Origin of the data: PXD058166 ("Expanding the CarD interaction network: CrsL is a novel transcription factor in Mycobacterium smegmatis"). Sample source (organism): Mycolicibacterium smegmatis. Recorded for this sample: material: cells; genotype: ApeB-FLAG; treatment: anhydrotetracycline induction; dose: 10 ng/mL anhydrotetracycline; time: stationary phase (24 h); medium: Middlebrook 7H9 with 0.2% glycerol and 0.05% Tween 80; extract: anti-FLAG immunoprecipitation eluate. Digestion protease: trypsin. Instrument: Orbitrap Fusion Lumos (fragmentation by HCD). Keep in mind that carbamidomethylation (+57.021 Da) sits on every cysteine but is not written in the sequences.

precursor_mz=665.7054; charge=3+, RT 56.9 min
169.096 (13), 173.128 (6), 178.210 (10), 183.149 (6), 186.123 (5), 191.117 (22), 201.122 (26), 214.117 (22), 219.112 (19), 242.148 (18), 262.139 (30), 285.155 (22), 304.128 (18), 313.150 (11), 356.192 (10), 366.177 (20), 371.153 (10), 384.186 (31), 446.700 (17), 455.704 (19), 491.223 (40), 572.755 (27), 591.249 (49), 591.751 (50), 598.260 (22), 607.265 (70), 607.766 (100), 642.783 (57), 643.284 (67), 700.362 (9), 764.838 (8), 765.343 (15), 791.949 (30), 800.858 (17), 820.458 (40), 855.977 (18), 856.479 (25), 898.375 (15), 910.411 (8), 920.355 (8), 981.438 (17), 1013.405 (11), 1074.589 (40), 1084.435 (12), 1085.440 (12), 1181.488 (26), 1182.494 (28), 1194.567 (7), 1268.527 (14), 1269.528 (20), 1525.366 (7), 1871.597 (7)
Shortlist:
* AAAAAGPVAQIPEALRDFVK (confidence 0.90)
Intensity explained: 18%
Cleavages seen: 5 of 19
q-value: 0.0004
Protein's organism: Mycolicibacterium smegmatis
Residues the ladder does not order: P7-I11, P12-K20
Peaks accounted for:
169.096 13 ?
173.128 6 ?
178.210 10 ?
183.149 6 ?
186.123 5 a3
191.117 22 ?
201.122 26 ?
214.117 22 b3
219.112 19 ?
242.148 18 ?
262.139 30 ?
285.155 22 b4
304.128 18 ?
313.150 11 ?
356.192 10 b5
366.177 20 ?
371.153 10 ?
384.186 31 ?
446.700 17 ?
455.704 19 ?
491.223 40 ?
572.755 27 ?
591.249 49 ?
591.751 50 ?
598.260 22 ?
607.265 70 ?
607.766 100 ?
642.783 57 ?
643.284 67 ?
700.362 9 ?
764.838 8 ?
765.343 15 ?
791.949 30 y14++
800.858 17 ?
820.458 40 y15++
855.977 18 y16++
856.479 25 y16++ isotope
898.375 15 ?
910.411 8 ?
920.355 8 ?
981.438 17 ?
1013.405 11 ?
1074.589 40 y9
1084.435 12 ?
1085.440 12 ?
1181.488 26 ?
1182.494 28 ?
1194.567 7 ?
1268.527 14 ?
1269.528 20 ?
1525.366 7 ?
1871.597 7 ?